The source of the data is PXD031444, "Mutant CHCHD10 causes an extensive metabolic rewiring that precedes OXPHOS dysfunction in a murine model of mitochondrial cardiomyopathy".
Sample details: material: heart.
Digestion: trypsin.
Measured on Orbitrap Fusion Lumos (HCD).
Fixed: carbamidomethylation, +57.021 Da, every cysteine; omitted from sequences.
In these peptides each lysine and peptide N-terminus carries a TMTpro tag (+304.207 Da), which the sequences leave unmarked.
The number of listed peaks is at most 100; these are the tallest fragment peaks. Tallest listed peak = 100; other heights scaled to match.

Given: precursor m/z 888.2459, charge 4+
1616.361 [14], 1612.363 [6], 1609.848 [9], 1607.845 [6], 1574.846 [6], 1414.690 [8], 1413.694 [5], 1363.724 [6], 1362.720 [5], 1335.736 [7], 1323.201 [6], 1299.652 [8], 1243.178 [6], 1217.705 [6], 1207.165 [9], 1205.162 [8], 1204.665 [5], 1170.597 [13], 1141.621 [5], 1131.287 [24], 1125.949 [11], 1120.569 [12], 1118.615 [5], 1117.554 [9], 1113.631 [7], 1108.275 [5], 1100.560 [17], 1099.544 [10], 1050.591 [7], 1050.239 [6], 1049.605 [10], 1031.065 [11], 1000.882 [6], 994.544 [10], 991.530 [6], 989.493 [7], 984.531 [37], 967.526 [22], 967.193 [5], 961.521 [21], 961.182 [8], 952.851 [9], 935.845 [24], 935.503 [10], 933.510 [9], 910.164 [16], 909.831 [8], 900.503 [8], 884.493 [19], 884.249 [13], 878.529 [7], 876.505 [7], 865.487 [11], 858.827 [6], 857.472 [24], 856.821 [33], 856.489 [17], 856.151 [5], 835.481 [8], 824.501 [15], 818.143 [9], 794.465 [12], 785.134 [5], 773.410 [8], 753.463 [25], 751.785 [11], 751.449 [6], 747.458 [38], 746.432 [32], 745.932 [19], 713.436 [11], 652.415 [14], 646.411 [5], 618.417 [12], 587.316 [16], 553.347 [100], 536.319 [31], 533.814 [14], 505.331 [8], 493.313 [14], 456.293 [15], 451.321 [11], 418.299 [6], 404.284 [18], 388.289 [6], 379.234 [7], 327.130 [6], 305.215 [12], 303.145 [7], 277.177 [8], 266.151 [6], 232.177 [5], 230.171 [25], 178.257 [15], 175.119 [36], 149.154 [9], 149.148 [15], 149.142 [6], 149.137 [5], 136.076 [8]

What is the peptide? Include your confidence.
VTLEYRPVIDKTLNEADCATVPPAIR, almost certain, 99%

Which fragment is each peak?
175.119 = y1; 456.293 = y4; 553.347 = y5; 277.177 = y5++; 652.415 = y6; 753.463 = y7; 824.501 = y8; 984.531 = y9; 1170.597 = y11; 1413.694 = y13; 404.284 = b1; 505.331 = b2; 618.417 = b3; 747.458 = b4; 533.814 = b6++; 745.932 = b10++; 856.151 = b17+++; 1125.949 = b25+++; 536.319 = y5-NH3; 1049.605 = b6-NH3; 1217.705 = b16-NH3++; 266.151 = internal PPA; 379.234 = internal PPAI; 136.076 = imm. Y; 305.215 = intact tag; 746.432 = b10++ isotope; 1414.690 = y13 isotope

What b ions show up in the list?
b1, b2, b3, b4, b6, b10, b17 and b25.